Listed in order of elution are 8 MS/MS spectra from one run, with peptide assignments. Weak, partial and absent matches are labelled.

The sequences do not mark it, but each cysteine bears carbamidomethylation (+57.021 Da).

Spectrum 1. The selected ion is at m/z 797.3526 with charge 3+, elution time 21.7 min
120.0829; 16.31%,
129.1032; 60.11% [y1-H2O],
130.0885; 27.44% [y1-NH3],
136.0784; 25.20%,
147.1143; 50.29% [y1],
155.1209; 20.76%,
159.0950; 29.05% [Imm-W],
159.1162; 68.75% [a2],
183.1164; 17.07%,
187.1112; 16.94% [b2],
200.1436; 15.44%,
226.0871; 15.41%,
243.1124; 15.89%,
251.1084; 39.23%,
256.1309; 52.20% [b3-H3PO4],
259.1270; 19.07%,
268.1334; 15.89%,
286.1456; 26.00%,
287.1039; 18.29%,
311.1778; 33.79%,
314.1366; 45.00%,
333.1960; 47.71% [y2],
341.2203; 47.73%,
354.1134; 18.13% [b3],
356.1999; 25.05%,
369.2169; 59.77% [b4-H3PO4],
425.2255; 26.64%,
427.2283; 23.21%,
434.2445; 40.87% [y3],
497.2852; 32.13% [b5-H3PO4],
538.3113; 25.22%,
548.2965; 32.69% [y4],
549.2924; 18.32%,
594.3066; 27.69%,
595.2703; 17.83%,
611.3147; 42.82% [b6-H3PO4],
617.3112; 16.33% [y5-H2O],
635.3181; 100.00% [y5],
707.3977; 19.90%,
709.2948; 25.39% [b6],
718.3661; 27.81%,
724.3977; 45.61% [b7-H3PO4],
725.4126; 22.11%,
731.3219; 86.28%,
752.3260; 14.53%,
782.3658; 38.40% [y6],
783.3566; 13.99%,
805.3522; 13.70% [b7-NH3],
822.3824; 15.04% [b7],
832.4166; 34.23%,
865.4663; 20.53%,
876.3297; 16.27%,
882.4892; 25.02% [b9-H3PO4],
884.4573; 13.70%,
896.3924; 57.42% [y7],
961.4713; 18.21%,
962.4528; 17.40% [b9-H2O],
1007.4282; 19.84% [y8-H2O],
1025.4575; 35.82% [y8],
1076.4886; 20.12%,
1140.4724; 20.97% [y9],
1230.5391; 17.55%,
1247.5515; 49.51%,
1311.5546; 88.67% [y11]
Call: SVS(ph)IQNITGVGNDENM(ox)SNTWK
Certainty: probable, 90%
Runners-up: S(ph)VSIQNITGVGNDENM(ox)SNTWK - unlikely, 10%
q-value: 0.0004
Protein: A-kinase anchor protein 13 (Akap13, E9Q394)
Position in protein: 1867-1887

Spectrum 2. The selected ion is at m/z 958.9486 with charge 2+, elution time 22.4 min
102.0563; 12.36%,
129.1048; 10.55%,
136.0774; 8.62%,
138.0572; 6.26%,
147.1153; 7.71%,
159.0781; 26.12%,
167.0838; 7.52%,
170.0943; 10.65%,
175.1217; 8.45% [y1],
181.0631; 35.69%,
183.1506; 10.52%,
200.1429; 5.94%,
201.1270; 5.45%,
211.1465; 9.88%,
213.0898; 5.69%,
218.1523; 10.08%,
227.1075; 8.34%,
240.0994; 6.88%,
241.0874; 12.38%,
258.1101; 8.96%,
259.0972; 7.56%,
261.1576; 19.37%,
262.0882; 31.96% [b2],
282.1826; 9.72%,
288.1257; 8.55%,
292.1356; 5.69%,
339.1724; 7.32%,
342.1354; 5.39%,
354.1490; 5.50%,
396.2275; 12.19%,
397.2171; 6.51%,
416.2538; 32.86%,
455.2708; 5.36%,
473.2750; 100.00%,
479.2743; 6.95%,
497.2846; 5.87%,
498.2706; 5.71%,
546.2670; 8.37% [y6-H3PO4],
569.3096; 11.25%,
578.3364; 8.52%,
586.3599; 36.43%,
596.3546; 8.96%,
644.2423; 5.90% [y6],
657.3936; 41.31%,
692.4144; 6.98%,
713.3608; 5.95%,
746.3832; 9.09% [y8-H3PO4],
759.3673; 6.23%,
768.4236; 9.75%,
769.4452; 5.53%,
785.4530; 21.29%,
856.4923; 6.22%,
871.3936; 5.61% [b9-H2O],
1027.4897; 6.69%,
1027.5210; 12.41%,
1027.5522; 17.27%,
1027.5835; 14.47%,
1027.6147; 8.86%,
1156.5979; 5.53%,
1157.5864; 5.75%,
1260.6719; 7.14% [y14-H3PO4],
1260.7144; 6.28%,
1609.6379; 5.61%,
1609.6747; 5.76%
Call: NM(ox)PSLSAATLASLGGTSS(ph)R
Certainty: possible, 40%
Runners-up: NM(ox)PSLSAATLASLGGTS(ph)SR - unlikely, 35%; NM(ox)PSLSAATLASLGGT(ph)SSR - unlikely, 15%
Protein: Leucine-rich repeat flightless-interacting protein 1 (Lrrfip1, Q3UZ39)
Position in protein: 67-85

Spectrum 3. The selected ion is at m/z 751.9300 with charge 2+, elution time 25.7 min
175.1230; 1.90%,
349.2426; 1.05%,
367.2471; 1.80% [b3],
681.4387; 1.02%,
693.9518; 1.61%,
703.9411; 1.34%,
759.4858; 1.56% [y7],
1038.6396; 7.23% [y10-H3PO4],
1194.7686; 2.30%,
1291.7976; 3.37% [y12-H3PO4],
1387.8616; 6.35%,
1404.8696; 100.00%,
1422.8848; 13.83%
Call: IPRPLS(ph)LIGSTLR
Certainty: possible, 40%
Runners-up: IPRPLSLIGS(ph)TLR - unlikely, 35%; IPRPLSLIGST(ph)LR - unlikely, 15%
Protein: Dedicator of cytokinesis protein 10 (Dock10, Q8BZN6)
Position in protein: 1313-1325

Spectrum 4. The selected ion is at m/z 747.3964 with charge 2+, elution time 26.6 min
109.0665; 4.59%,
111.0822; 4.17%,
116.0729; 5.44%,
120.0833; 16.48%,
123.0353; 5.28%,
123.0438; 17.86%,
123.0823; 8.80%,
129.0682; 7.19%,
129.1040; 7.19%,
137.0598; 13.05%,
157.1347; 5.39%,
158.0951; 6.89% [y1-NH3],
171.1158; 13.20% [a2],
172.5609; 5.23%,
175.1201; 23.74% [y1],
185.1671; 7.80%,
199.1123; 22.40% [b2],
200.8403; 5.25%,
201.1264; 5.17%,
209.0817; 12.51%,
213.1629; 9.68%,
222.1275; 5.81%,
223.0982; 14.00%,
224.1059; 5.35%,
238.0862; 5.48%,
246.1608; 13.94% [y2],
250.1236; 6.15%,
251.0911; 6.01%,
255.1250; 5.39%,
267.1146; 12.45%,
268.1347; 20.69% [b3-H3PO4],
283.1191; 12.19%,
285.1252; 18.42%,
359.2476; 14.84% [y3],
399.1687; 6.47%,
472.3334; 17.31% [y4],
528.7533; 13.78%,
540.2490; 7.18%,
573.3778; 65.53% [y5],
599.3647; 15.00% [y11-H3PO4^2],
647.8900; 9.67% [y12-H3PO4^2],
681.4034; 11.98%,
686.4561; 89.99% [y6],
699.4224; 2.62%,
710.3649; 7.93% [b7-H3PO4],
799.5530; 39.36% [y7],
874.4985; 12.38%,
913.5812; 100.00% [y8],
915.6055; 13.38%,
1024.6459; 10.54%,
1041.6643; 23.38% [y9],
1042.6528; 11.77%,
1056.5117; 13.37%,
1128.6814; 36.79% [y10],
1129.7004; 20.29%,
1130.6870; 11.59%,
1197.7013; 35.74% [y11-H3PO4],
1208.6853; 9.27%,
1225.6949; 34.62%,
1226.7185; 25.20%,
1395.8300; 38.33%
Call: TPS(ph)SQNLLTLLAR
Certainty: probable, 95%
Runners-up: none found
Protein: Serine/threonine-protein kinase ULK1 (Ulk1, O70405)
Position in protein: 635-647

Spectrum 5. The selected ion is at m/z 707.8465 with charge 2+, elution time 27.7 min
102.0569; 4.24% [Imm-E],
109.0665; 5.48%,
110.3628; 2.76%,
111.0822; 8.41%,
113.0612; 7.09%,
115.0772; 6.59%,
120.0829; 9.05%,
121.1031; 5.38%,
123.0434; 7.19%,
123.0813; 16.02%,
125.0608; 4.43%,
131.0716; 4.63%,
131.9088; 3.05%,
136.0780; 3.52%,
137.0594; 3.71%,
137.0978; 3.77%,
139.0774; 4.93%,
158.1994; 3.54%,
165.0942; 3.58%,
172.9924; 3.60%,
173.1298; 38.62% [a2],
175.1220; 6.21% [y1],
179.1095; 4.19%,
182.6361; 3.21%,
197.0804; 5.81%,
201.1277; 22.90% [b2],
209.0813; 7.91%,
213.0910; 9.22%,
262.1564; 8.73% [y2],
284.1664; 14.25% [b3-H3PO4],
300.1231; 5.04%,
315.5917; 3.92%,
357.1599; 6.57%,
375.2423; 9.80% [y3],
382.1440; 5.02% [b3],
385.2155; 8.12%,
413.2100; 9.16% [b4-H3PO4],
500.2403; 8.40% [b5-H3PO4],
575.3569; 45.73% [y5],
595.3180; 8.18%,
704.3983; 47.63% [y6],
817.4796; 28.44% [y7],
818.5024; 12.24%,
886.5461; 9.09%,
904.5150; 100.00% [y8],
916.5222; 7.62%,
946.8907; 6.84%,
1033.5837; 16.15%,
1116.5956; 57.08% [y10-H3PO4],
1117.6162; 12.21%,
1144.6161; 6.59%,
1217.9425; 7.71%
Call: SLT(ph)ESLESILSR
Certainty: confident, 99%
Runners-up: none found
Protein: TBC1 domain family member 1 (Tbc1d1, Q60949)
Position in protein: 497-508

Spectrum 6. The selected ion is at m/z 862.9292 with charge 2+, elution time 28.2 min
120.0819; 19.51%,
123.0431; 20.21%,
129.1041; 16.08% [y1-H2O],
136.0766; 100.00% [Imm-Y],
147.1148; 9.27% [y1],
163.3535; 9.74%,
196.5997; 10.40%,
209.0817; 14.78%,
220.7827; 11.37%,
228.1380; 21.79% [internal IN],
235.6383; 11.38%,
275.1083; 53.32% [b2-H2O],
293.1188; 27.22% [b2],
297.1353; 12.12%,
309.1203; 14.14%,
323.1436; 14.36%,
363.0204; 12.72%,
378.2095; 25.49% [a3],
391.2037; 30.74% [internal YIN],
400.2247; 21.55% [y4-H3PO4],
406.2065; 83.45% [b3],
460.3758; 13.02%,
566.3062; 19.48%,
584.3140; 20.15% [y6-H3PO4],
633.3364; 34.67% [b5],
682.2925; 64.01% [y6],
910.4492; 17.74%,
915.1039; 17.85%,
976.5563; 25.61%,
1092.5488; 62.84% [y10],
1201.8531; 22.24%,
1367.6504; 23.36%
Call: (ac)-SYINLPTVLPSS(ph)PSK
Certainty: possible, 60%
Runners-up: (ac)-SYINLPTVLPSSPS(ph)K - unlikely, 25%
Protein: Thymidine kinase, cytosolic (Tk1, P04184)
Position in protein: 2-16

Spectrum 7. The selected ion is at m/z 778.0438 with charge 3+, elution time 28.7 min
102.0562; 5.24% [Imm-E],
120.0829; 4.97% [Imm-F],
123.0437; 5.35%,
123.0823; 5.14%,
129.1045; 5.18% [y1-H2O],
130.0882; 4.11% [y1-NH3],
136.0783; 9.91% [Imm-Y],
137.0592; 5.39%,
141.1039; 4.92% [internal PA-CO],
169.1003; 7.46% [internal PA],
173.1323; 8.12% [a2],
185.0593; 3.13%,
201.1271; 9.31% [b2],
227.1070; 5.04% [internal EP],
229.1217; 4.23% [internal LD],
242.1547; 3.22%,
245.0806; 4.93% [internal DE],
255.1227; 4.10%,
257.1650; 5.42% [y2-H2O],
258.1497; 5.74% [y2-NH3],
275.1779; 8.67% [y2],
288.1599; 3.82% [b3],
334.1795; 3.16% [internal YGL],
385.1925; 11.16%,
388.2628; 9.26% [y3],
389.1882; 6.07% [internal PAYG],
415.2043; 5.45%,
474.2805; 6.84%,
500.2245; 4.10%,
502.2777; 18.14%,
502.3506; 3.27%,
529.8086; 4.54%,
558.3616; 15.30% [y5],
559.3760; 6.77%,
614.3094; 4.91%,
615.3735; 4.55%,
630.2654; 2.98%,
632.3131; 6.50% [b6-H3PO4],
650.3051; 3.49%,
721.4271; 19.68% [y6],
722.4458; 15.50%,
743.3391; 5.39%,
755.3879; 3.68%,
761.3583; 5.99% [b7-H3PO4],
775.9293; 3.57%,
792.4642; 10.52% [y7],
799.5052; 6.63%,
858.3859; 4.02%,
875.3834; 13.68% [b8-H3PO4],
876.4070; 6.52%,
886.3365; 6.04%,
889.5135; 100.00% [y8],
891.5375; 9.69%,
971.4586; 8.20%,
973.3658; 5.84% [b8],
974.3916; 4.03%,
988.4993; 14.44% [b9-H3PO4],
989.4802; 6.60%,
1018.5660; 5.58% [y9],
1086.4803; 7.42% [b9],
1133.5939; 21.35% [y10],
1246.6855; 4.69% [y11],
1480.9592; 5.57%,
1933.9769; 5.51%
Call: SLSQS(ph)FENLLDEPAYGLIQK
Certainty: probable, 90%
Runners-up: SLS(ph)QSFENLLDEPAYGLIQK - unlikely, 10%
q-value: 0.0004
Protein: TBC1 domain family member 15 (Tbc1d15, Q9CXF4)
Position in protein: 201-220

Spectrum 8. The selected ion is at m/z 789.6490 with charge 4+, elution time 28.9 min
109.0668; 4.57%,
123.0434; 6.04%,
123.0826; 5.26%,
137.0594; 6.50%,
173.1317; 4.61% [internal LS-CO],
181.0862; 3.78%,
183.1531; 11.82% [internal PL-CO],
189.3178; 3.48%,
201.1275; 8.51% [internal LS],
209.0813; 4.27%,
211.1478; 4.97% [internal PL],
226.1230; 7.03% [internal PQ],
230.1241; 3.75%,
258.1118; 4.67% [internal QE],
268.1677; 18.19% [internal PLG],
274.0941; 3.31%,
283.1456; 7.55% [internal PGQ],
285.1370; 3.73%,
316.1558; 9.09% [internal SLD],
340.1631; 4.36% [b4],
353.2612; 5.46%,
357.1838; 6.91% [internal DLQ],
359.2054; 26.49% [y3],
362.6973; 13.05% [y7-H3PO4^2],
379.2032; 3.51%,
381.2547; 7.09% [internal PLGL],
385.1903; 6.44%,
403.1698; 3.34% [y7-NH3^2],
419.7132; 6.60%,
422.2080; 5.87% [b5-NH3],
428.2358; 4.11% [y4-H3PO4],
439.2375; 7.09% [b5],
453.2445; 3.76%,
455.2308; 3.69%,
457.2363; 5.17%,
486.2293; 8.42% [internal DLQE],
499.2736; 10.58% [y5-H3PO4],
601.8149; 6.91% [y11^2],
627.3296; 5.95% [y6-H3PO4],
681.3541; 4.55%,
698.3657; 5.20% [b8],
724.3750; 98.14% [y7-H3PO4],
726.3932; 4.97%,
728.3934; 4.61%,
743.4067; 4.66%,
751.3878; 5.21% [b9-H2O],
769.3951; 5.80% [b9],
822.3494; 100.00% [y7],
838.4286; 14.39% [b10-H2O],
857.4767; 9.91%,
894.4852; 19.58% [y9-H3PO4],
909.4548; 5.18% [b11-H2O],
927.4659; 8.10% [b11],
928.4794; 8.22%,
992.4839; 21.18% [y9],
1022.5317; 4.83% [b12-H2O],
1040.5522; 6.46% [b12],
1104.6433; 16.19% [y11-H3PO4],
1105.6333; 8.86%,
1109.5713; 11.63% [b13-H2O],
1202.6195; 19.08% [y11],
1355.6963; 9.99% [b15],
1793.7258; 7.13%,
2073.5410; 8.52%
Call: GPGQVSTAASALSLDLQEVEPLGLPQAS(ph)PSR
Certainty: probable, 90%
Runners-up: none found
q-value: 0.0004
Protein: Enhancer of mRNA-decapping protein 4 (Edc4, Q3UJB9)
Position in protein: 700-730

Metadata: Sample: Mus musculus. Cells lysed in SDS, S-trap digestion with trypsin, C18 desalting, Fe-NTA phosphopeptide enrichment on AssayMAP Bravo; nanoACQUITY C18 100-min gradient, Q Exactive positive mode DDA, PEAKS label-free quantitation. Sample conditions: strain: D10.G4.1 T cell line; material: CD4+ T cells; time: 10 min; medium: RPMI 1640 with 10% fetal bovine serum and IL-2; extract: Fe-NTA phosphopeptide enrichment of tryptic digest. Digestion protease: trypsin. Data acquired on Q Exactive HF.